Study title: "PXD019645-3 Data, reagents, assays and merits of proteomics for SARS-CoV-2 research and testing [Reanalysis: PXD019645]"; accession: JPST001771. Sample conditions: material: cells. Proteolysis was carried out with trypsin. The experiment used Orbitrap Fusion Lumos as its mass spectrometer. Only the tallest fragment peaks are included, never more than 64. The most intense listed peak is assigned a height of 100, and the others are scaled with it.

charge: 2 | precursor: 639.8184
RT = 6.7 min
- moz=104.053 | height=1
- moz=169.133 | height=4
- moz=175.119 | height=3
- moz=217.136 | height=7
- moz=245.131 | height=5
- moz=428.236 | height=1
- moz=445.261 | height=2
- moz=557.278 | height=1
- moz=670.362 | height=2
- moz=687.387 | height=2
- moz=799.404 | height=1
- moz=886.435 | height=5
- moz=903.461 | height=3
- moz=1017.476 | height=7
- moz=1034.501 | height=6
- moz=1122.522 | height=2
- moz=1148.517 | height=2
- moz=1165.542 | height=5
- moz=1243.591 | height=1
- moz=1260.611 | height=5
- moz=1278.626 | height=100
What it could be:
1. LMMSELENRR, probability 99%
Mods: none; Elemental formula: C51H91N17O17S2; Calculated mass: 1277.6220 Da; Precursor mass error: +0.2 ppm; Order not shown by the fragments: S4-E5, L6-E7, N8-R9
Matched peaks:
175.119: y1
445.261: y3
687.387: y5
903.461: y7
1034.501: y8
1165.542: y9
245.131: b2
428.236: y3-NH3
557.278: y4-NH3
670.362: y5-NH3
799.404: y6-NH3
886.435: y7-NH3
1017.476: y8-NH3
1148.517: y9-NH3
217.136: a2
1278.626: precursor
104.053: M immonium